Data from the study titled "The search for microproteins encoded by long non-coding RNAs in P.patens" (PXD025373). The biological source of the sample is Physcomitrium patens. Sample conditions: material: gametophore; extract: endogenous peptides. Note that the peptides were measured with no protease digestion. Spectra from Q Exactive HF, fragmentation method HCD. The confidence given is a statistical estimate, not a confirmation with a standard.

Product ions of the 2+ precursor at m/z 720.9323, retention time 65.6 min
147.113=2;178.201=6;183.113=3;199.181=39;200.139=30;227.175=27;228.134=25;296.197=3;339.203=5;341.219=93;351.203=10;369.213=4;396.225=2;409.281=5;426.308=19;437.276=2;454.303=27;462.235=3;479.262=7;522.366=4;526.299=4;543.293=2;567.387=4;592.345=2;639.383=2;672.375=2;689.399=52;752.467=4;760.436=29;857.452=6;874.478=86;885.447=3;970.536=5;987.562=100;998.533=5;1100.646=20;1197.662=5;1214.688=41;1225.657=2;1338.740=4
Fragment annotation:
* 147.113 = y1
* 199.181 = a2
* 200.139 = internal IN-CO
* 227.175 = b2
* 228.134 = internal IN
* 339.203 = internal PLQ
* 341.219 = b3
* 351.203 = y3
* 396.225 = internal INAP
* 426.308 = a4
* 437.276 = b4-NH3
* 454.303 = b4
* 462.235 = y4-NH3
* 479.262 = y4
* 543.293 = internal PLQGF
* 567.387 = b5
* 592.345 = y5
* 672.375 = y6-NH3
* 689.399 = y6
* 752.467 = b7
* 760.436 = y7
* 857.452 = y8-NH3
* 874.478 = y8
* 970.536 = y9-NH3
* 987.562 = y9
* 1100.646 = y10
* 1197.662 = y11-NH3
* 1214.688 = y11
Match: LINIINAPLQGFK [0.99]
Mods: none | Formula: C68H113N17O17 | Matched intensity: 94% | Bonds covered: 10 of 12 | Source protein: Uncharacterized protein (LOC112291799, A0A2K1JIX3) | Species: Physcomitrium patens | Precursor neutral mass: 1439.850 Da | Order taken from the database: G11-F12